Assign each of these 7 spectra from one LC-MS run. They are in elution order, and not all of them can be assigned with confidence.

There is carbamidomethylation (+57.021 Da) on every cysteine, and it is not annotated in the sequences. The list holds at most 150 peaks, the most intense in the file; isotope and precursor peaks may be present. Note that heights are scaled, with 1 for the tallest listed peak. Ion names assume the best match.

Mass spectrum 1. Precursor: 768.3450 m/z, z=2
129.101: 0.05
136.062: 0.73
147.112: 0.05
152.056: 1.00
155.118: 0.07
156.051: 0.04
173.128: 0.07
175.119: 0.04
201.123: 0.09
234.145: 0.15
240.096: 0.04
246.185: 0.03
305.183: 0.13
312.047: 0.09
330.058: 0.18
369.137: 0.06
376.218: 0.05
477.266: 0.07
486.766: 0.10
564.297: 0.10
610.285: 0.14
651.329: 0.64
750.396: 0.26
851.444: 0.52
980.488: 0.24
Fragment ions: y1 +K 147.112, y2 +S 234.145, y3 +A 305.183, y4 +A 376.218, y5 +T 477.266, y6 +S 564.297, y7 +S 651.329, y8 +V 750.396, y9 +T 851.444, y10 +E 980.488, b2 +LS 201.123, y1-H2O 129.101, a2 173.128
Proposed sequence: LSTS[+79.9663]SETVSSTAASK 45% or LST[+79.9663]SSETVSSTAASK 35% or LSTSS[+79.9663]ETVSSTAASK 15%
The doubt is over which residue is modified.
Taxon: Homo sapiens

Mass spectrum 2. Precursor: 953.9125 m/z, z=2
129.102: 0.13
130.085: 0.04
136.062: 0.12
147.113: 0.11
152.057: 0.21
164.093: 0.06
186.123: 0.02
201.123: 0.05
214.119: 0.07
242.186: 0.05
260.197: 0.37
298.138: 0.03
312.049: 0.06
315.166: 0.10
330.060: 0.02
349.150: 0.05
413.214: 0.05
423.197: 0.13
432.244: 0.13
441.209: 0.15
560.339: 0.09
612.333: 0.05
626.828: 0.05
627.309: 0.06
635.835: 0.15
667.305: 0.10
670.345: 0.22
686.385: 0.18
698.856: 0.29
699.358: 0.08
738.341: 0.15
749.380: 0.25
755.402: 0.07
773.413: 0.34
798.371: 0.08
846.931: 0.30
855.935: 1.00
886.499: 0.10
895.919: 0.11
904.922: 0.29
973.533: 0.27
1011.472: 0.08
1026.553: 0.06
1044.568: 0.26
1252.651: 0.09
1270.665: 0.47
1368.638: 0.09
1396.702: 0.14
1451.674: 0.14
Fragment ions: y1 +K 147.113, y2 +L 260.197, y4 +GD 432.244, y5 +K 560.339, y13 1368.638, b3 +GGV 214.119, b4 +T 315.166, y1-H2O 129.102, y1-NH3 130.085, y2-H2O 242.186, y7-H3PO4 686.385, y8-H3PO4 773.413, y9-H3PO4 886.499, y10-H3PO4 973.533, y11-H3PO4 1044.568, y13-H3PO4 1270.665, y13-H3PO4 2+ 635.835, y16-H3PO4 2+ 798.371, b6-H3PO4 441.209, b8-H3PO4 667.305, b9-H3PO4 738.341, a3 186.123, prec-H3PO4 2+ 904.922, internal VT 201.123, internal PEA 298.138
Proposed sequence: GGVTGS[+79.9663]PEASISGS[+79.9663]KGDLK 80% or GGVTGS[+79.9663]PEASIS[+79.9663]GSKGDLK 20%
The doubt is over which residue is modified.
Taxon: Homo sapiens

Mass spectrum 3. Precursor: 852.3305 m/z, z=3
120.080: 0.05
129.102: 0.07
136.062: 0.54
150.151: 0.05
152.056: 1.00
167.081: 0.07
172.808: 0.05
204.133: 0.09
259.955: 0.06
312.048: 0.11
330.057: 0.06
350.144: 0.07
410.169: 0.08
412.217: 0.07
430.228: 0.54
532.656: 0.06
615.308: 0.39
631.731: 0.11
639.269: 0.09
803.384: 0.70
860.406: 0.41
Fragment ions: y2 +GK 204.133, y4 +PE 430.228, y7 +GGA 615.308, y10 +SSA 860.406, y1-H2O 129.102, y4-H2O 412.217
Proposed sequence: TGS[+79.9663]PSSSASACS[+79.9663]PGGMLSSAGGAPEGK 10% or TGSPS[+79.9663]SSASACS[+79.9663]PGGMLSSAGGAPEGK 5% or TGSPSSS[+79.9663]ASACS[+79.9663]PGGMLSSAGGAPEGK 5% or TGSPSSSAS[+79.9663]ACS[+79.9663]PGGMLSSAGGAPEGK 5%
The doubt is over which residue is modified.

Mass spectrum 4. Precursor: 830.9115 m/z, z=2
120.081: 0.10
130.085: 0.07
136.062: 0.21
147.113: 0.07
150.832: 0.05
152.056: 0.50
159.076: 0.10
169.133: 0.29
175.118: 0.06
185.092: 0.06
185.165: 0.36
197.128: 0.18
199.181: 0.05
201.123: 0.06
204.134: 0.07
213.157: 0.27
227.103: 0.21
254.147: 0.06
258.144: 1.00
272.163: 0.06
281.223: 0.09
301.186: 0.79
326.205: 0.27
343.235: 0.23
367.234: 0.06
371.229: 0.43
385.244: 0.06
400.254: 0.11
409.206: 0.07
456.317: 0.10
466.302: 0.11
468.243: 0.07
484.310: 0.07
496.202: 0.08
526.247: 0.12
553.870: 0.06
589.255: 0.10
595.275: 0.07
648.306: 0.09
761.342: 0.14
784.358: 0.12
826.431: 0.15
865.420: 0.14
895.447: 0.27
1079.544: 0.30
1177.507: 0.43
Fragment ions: y1 +K 147.113, y2 +G 204.134, y3 +P 301.186, y4 +V 400.254, y8 826.431, y11 +PSS[+79.9663] 1177.507, y11 2+ 589.255, b2 +TG 159.076, b3 +V 258.144, b4 +L 371.229, b5 +L 484.310, y1-NH3 130.085, y9-H3PO4 895.447, y11-H3PO4 1079.544, b5-H2O 466.302, a4 343.235, a5 456.317, internal VP-CO 169.133, internal PS 185.092, internal VL-CO 185.165, internal VP 197.128, internal VL 213.157, internal PE 227.103, internal VPG 254.147, internal PEAEV 526.247
Proposed sequence: TGVLLPSS[+79.9663]PEAEVPGK 95%
Explained intensity: 71%; Taxon: Homo sapiens; Order not fixed by the main ion series: T1-G2, P6-S8, P9-E12

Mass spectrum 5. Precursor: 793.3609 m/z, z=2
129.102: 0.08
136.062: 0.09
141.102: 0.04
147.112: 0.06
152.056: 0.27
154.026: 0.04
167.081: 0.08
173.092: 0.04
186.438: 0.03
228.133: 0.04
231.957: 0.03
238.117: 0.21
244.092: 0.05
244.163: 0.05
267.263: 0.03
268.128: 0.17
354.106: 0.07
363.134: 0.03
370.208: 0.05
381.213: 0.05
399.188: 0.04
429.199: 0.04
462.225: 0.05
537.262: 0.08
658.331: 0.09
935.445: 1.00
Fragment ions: y1 +K 147.112, y4 +NEF 537.262, y8 935.445, b2 +AT 173.092, b3 +T[+79.9663] 354.106, y1-H2O 129.102, y12-H3PO4 2+ 658.331, internal NE 244.092, internal PSVD 399.188
Proposed sequence: ATT[+79.9663]PSLPSVDNEFK 85%
Explained intensity: 54%; Taxon: Homo sapiens; Order not fixed by the main ion series: A1-T2, P4-L6, P7-D10, N11-F13

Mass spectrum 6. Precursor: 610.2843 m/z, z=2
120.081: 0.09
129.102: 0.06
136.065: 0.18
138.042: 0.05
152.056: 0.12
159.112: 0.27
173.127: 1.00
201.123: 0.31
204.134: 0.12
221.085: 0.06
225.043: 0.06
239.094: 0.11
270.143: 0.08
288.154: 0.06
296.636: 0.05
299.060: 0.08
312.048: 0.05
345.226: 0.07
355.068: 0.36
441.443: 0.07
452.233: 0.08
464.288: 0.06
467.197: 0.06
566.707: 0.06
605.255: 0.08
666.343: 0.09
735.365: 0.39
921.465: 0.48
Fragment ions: y2 +GK 204.134, y4 +FL 464.288, y6 +SD 666.343, b2 +SL 201.123, b3 +S 288.154, y1-H2O 129.102, y7-H3PO4 735.365, y9-H3PO4 921.465, b3-H2O 270.143, a2 173.127, immonium F 120.081
Proposed sequence: SLSVS[+79.9663]SDFLGK 85% or SLSVSS[+79.9663]DFLGK 10%
The doubt is over which residue is modified.
Explained intensity: 60%; Taxon: Homo sapiens; Order not fixed by the main ion series: S1-L2, V4-S5, S6-D7, F8-L9, G10-K11

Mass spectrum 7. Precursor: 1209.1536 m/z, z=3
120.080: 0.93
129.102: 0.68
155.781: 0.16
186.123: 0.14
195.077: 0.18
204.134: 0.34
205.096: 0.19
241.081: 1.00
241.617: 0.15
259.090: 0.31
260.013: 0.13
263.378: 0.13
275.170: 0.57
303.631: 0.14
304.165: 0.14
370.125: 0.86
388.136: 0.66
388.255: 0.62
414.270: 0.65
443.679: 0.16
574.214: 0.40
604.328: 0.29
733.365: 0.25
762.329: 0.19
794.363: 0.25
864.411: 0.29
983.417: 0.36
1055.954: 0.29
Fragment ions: y2 +GK 204.134, y3 +A 275.170, y4 +L 388.255, y6 +SE 604.328, y7 +E 733.365, y8 +M 864.411, y19 2+ 1055.954, b2 +EE 259.090, b3 +E 388.136, y1-H2O 129.102, y2-H2O 186.123, b2-H2O 241.081, b3-H2O 370.125, b5-H2O 574.214, internal FG 205.096, internal FGV 304.165, immonium F 120.080
Proposed sequence: EEEFGVDDSYSEQGAQDS[+79.9663]PTHLEMMESELAGK 55% or EEEFGVDDSYSEQGAQDSPT[+79.9663]HLEMMESELAGK 15% or EEEFGVDDSY[+79.9663]SEQGAQDSPTHLEMMESELAGK 10% or EEEFGVDDS[+79.9663]YSEQGAQDSPTHLEMMESELAGK 5%
The doubt is over which residue is modified.
Taxon: Homo sapiens

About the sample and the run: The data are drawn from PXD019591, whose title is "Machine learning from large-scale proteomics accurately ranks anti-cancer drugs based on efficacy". Sample source (organism): Homo sapiens. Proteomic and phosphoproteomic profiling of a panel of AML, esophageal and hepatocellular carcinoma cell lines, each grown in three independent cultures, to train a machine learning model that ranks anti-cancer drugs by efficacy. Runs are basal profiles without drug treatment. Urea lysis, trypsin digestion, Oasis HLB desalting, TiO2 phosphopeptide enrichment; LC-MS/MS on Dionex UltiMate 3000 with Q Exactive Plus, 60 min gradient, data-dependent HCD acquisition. Conditions of this sample: material: cancer cell line. The digesting enzyme was trypsin. Run on Q Exactive Plus.